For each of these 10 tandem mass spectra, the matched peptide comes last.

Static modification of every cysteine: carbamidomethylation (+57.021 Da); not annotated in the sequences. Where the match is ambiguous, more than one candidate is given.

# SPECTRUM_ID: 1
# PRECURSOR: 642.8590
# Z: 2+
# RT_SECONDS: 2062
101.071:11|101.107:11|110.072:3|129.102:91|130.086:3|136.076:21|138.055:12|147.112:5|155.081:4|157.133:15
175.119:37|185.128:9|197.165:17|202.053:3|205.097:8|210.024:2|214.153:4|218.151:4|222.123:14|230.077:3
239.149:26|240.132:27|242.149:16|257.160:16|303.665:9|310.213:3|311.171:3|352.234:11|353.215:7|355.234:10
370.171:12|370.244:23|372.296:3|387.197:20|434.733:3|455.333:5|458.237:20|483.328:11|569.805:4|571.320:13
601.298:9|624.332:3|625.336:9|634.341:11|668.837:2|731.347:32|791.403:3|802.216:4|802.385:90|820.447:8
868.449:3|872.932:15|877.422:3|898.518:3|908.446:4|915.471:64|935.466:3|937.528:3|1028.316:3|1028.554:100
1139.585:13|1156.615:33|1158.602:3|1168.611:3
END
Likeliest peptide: KQLIACLAPDR (0.99)
Modifications: only the fixed ones | Mass error: +1.1 ppm | Cleavages seen: 9 of 10 | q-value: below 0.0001
Explained peaks: 101.071 -> Q immonium | 101.107 -> a1 | 157.133 -> internal IA-CO | 175.119 -> y1 | 185.128 -> internal IA | 214.153 -> internal QL-CO | 239.149 -> b2-H2O | 240.132 -> b2-NH3 | 242.149 -> internal QL | 257.160 -> b2 | 352.234 -> b3-H2O | 353.215 -> b3-NH3 | 355.234 -> internal QLI | 370.171 -> y3-NH3 | 370.244 -> b3 | 387.197 -> y3 | 455.333 -> a4 | 458.237 -> y4 | 483.328 -> b4 | 569.805 -> y10-H2O++ | 571.320 -> y5 | 634.341 -> prec-NH3++ | 731.347 -> y6 | 802.385 -> y7 | 898.518 -> b8 | 915.471 -> y8 | 1028.554 -> y9 | 1139.585 -> y10-NH3 | 1156.615 -> y10

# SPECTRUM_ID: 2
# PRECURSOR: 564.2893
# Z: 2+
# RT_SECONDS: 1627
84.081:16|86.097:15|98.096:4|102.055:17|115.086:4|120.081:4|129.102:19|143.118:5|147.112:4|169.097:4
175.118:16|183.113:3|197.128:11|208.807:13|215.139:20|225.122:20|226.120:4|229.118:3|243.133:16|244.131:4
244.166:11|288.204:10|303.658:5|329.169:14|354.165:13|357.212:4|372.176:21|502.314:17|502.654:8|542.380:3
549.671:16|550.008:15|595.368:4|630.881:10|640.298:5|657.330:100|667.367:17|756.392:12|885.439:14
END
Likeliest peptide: ELEVPEQQR (0.98)
Modifications: none | Mass error: +1.9 ppm | Cleavages seen: 4 of 8 | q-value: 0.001
Explained peaks: 86.097 -> L/I immonium | 102.055 -> a1 | 175.118 -> y1 | 197.128 -> internal VP | 215.139 -> a2 | 225.122 -> b2-H2O | 229.118 -> internal EV | 243.133 -> b2 | 329.169 -> y5++ | 354.165 -> b3-H2O | 372.176 -> b3 | 640.298 -> y5-NH3 | 657.330 -> y5 | 756.392 -> y6 | 885.439 -> y7

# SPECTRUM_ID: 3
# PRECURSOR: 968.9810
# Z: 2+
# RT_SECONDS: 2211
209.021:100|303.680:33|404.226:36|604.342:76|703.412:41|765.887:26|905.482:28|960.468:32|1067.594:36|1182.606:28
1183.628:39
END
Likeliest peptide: STAFGYQDHNLVTVTQR (0.90)
Modifications: none | Mass error: +1.8 ppm | Cleavages seen: 5 of 16 | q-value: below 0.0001
Explained peaks: 404.226 -> y3 | 604.342 -> y5 | 703.412 -> y6 | 765.887 -> y13++ | 960.468 -> prec-NH3++ | 1067.594 -> y9

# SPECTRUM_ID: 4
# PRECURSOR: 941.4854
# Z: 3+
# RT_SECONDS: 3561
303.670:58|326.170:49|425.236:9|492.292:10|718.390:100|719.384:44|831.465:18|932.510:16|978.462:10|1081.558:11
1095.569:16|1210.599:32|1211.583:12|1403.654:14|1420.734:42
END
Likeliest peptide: GPDTVTPFYPLDVPLDYTLPEFGIR (0.90)
Modifications: none | Mass error: +4.6 ppm | Cleavages seen: 8 of 24 | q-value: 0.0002
Explained peaks: 326.170 -> internal PLD | 425.236 -> internal PLDV | 492.292 -> y4 | 718.390 -> y6 | 831.465 -> y7 | 932.510 -> y8 | 978.462 -> b9 | 1095.569 -> y9 | 1210.599 -> y10 | 1420.734 -> y12

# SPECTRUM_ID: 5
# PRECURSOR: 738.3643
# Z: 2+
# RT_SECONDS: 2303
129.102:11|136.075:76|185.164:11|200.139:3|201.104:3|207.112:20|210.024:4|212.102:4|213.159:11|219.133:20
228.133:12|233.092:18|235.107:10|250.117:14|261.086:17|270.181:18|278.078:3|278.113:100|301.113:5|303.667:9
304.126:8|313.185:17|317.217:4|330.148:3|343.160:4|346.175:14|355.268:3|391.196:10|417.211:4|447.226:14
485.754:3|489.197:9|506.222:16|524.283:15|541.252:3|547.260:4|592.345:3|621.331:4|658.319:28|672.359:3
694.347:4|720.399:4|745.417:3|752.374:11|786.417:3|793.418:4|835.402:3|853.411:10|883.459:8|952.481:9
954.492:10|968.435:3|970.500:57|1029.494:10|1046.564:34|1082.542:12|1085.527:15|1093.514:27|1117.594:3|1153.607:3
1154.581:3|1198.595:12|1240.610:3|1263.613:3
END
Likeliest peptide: YNLDPSKPNPMTV (0.99)
Modifications: none | Mass error: +1.0 ppm | Cleavages seen: 7 of 12 | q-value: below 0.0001
Explained peaks: 136.075 -> Y immonium | 200.139 -> internal NL-CO | 212.102 -> internal PN | 219.133 -> y2 | 228.133 -> internal NL | 250.117 -> a2 | 261.086 -> b2-NH3 | 278.113 -> b2 | 313.185 -> internal PSK | 330.148 -> internal PMT | 343.160 -> internal NLD | 391.196 -> b3 | 447.226 -> y4 | 485.754 -> y9++ | 489.197 -> b4-NH3 | 506.222 -> b4 | 524.283 -> internal PSKPN | 621.331 -> internal PSKPNP | 658.319 -> y6 | 786.417 -> y7 | 952.481 -> y9-H2O | 970.500 -> y9 | 1029.494 -> b9 | 1085.527 -> y10
Likely interfering peptide: AYSAGAAYQFQGLK [z=2] - 235.107 -> b2 | 317.217 -> y3 | 592.345 -> y5 | 720.399 -> y6 | 883.459 -> y7

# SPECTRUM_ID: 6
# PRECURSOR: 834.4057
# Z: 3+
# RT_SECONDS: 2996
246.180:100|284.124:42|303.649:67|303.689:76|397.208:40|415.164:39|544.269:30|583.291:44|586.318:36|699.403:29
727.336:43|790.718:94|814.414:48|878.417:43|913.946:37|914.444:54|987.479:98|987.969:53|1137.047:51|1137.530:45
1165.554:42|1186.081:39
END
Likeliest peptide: MPADLFAEFEGKHVDDLPAGDVK (0.90)
Modifications: none | Mass error: +0.3 ppm | Cleavages seen: 10 of 22 | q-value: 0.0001
Explained peaks: 246.180 -> y2 | 284.124 -> internal PAD | 397.208 -> internal PADL | 415.164 -> b4 | 583.291 -> y11++ | 586.318 -> y6 | 699.403 -> y7 | 790.718 -> y22+++ | 878.417 -> y16++ | 913.946 -> y17++ | 914.444 -> y17++ 13C | 987.479 -> y18++ | 1137.047 -> y21++

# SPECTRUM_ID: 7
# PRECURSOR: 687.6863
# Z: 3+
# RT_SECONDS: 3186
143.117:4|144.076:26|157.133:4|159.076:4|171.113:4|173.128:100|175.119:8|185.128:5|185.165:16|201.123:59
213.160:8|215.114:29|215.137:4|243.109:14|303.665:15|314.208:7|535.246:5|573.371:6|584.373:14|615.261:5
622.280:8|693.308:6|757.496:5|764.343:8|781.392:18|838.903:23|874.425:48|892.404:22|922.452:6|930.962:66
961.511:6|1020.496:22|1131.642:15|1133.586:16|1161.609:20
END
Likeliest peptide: TVLADAEDLLKQAASSTGDR (0.99)
Modifications: none | Mass error: -0.7 ppm | Cleavages seen: 12 of 19 | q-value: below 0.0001
Explained peaks: 157.133 -> internal LA-CO | 159.076 -> internal AS | 173.128 -> a2 | 175.119 -> y1 | 185.128 -> internal LA | 185.165 -> internal VL-CO | 201.123 -> b2 | 213.160 -> internal VL | 314.208 -> b3 | 535.246 -> y5 | 622.280 -> y6 | 693.308 -> y7 | 764.343 -> y8 | 781.392 -> y15++ | 838.903 -> y16++ | 874.425 -> y17++ | 892.404 -> y9 | 922.452 -> y18-NH3++ | 930.962 -> y18++ | 1020.496 -> y10 | 1133.586 -> y11

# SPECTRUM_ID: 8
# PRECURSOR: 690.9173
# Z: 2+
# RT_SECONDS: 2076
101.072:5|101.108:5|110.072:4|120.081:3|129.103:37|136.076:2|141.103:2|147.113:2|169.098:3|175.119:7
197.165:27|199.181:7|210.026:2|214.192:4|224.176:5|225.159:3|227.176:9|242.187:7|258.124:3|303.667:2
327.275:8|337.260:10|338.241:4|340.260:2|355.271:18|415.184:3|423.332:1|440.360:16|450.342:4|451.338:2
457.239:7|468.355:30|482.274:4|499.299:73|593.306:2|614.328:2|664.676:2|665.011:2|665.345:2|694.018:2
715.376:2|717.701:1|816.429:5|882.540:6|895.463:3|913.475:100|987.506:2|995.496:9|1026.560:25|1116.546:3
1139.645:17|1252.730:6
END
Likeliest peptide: KLILPTTDPNLR (0.99)
Modifications: none | Mass error: +4.6 ppm | Cleavages seen: 9 of 11 | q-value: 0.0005
Explained peaks: 101.108 -> a1 | 175.119 -> y1 | 199.181 -> internal LI-CO | 214.192 -> a2 | 224.176 -> b2-H2O | 225.159 -> b2-NH3 | 227.176 -> internal LI | 242.187 -> b2 | 327.275 -> a3 | 337.260 -> b3-H2O | 338.241 -> b3-NH3 | 340.260 -> internal LIL | 355.271 -> b3 | 415.184 -> internal PTTD | 440.360 -> a4 | 450.342 -> b4-H2O | 457.239 -> y8++ | 468.355 -> b4 | 482.274 -> y4-NH3 | 499.299 -> y4 | 614.328 -> y5 | 715.376 -> y6 | 816.429 -> y7 | 882.540 -> b8 | 895.463 -> y8-H2O | 913.475 -> y8 | 1026.560 -> y9 | 1139.645 -> y10 | 1252.730 -> y11

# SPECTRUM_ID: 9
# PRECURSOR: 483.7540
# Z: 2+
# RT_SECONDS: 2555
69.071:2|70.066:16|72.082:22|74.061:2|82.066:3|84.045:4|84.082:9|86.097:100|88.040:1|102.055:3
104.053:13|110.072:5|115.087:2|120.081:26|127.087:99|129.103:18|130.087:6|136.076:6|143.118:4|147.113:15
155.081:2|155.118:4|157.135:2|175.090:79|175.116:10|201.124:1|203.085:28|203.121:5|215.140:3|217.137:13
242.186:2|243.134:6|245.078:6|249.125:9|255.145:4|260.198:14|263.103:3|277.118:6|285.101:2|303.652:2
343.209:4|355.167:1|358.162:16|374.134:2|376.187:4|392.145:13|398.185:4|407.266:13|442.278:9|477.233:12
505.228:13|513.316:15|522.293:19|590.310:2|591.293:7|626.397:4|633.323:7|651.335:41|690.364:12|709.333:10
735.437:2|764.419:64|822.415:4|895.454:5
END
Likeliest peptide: AMIEDFLK (0.99)
Modifications: none | Mass error: +4.4 ppm | Cleavages seen: 7 of 7 | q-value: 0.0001
Explained peaks: 84.045 -> E-H2O immonium | 84.082 -> K-NH3 immonium | 86.097 -> L/I immonium | 88.040 -> D immonium | 102.055 -> E immonium | 104.053 -> M immonium | 120.081 -> F immonium | 129.103 -> y1-H2O | 130.087 -> y1-NH3 | 147.113 -> y1 | 175.090 -> a2 | 203.085 -> b2 | 215.140 -> internal IE-CO | 242.186 -> y2-H2O | 243.134 -> internal IE | 245.078 -> internal ED | 260.198 -> y2 | 263.103 -> internal DF | 358.162 -> internal IED | 374.134 -> internal EDF-H2O | 376.187 -> internal DFL | 392.145 -> internal EDF | 407.266 -> y3 | 505.228 -> internal IEDF | 522.293 -> y4 | 633.323 -> y5-H2O | 651.335 -> y5 | 764.419 -> y6 | 895.454 -> y7

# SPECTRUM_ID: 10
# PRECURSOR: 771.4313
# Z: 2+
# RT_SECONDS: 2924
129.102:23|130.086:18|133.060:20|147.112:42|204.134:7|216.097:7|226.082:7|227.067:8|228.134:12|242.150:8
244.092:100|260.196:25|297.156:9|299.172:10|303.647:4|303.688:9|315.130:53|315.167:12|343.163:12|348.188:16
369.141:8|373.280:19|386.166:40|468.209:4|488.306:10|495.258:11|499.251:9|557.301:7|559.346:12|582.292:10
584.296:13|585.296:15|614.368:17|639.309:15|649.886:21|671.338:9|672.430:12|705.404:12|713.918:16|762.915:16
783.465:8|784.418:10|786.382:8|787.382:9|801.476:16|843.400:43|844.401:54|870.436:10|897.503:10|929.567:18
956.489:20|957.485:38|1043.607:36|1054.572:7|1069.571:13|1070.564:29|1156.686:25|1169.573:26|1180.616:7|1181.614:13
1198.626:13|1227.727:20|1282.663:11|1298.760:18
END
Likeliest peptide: DQAALNKELADLLK (0.99)
Modifications: none | Mass error: +1.3 ppm | Cleavages seen: 13 of 13 | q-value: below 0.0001
Explained peaks: 129.102 -> y1-H2O | 130.086 -> y1-NH3 | 147.112 -> y1 | 216.097 -> a2 | 226.082 -> b2-H2O | 227.067 -> b2-NH3 | 228.134 -> internal LN | 244.092 -> b2 | 260.196 -> y2 | 299.172 -> internal ALN | 315.130 -> b3 | 369.141 -> b4-NH3 | 373.280 -> y3 | 386.166 -> b4 | 488.306 -> y4 | 499.251 -> b5 | 559.346 -> y5 | 585.296 -> b11++ | 614.368 -> y11++ | 649.886 -> y12++ | 672.430 -> y6 | 705.404 -> y13-NH3++ | 713.918 -> y13++ | 762.915 -> prec-NH3++ | 783.465 -> y7-H2O | 801.476 -> y7 | 870.436 -> b8 | 929.567 -> y8 | 1043.607 -> y9 | 1156.686 -> y10 | 1169.573 -> b11 | 1227.727 -> y11 | 1282.663 -> b12 | 1298.760 -> y12
Likely interfering peptide: GDAVQLIGFGSFGSGK [z=2] - 204.134 -> y2 | 343.163 -> b4 | 348.188 -> y4 | 495.258 -> y5 | 639.309 -> y7 | 786.382 -> y8 | 843.400 -> y9 | 956.489 -> y10 | 1069.571 -> y11

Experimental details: Organism(s): Burkholderia sp. H5.7(2011). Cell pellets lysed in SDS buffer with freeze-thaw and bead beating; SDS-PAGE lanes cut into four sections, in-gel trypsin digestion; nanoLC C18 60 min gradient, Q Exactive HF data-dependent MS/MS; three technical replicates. Sample details: strain: SRS-46; genome: SAMN08567954; material: cells; treatment: uranyl nitrate; dose: 1000 µM uranium; time: 1 day; medium: 4 M medium with 0.04% yeast extract. Proteins were subjected to digestion with trypsin.